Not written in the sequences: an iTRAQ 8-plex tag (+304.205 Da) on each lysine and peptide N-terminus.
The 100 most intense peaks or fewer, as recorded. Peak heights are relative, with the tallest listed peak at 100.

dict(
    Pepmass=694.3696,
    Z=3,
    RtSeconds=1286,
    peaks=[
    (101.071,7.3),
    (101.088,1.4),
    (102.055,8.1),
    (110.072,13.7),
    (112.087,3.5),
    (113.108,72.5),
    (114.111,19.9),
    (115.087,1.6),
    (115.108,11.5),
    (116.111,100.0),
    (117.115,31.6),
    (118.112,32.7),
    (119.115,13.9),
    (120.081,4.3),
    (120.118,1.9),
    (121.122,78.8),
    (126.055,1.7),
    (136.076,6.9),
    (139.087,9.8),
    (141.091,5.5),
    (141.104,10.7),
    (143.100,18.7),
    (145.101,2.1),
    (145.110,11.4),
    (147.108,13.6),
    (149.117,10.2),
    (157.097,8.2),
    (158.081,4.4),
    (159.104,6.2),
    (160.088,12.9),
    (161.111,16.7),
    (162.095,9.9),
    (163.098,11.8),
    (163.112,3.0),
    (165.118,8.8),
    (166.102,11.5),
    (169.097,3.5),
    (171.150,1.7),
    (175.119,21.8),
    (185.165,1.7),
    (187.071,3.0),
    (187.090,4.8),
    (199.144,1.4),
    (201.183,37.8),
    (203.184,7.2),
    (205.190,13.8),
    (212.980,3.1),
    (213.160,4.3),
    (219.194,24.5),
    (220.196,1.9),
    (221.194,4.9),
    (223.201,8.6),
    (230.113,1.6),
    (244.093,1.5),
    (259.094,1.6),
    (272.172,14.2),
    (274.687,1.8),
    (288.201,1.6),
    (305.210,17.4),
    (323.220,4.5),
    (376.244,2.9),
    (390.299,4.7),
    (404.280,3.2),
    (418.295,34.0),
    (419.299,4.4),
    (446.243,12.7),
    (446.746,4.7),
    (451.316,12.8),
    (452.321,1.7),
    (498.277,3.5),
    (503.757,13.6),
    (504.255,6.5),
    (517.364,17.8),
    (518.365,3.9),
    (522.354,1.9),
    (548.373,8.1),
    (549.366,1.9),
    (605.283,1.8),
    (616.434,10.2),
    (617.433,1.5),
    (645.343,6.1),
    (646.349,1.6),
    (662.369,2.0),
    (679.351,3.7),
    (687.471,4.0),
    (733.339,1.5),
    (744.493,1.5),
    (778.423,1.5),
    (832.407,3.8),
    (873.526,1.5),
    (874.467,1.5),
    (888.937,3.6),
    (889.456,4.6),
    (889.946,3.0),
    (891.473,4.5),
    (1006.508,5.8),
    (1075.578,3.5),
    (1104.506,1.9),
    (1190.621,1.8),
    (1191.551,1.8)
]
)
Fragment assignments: 116.11 reporter; 121.12 reporter; 113.11 reporter; 418.30 b1; 118.11 reporter; 117.12 reporter; 175.12 y1; 114.11 reporter; 517.36 b2; 305.21 cleaved tag; 272.17 y2; 119.12 reporter; 503.76 y8++; 446.24 y7++; 115.11 reporter; 616.43 b3; 102.06 Imm-E; 101.07 Imm-Q; 504.26 y8++ 13C; 645.34 y5-NH3; 1006.51 y8; 446.75 y7++ 13C; 390.30 a1; 891.47 y7; 419.30 b1 13C; 687.47 b4; 518.37 b2 13C; 832.41 y15++; 1075.58 b8; 498.28 y4-NH3; 112.09 Imm-R-NH3; 662.37 y5; 120.12 reporter; 1104.51 y9-NH3; 1191.55 y10-NH3; 1190.62 b9; 646.35 y5-NH3 13C; 873.53 b6; 617.43 b3 13C; 744.49 b5; 733.34 y13++
Peptide call: IVVAGESN[Deamidated]DTQFSRPR
Posterior probability: 0.99
Chemical formula: C82[13C]7H145N26[15N]O30 | Monoisotopic mass: 2080.0856 Da | Matched intensity: 60% | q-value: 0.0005 | Organism: Acanthochromis polyacanthus | Measured neutral mass: 2080.087 Da | Residues whose order the peaks leave open: S7-N8, T10-Q11, F12-R14

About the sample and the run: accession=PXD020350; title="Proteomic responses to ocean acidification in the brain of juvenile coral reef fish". Species of origin: Acanthochromis polyacanthus. The sample: material: whole brain; time: juvenile, 5 weeks old; extract: protein, tryptic peptides, SCX fractionated; mixed channels: control and elevated CO2 (short-term, long-term, inter-generational) for sensitive and tolerant parental phenotypes. Proteins were digested with trypsin. Measurements were performed with Q Exactive HF as the instrument.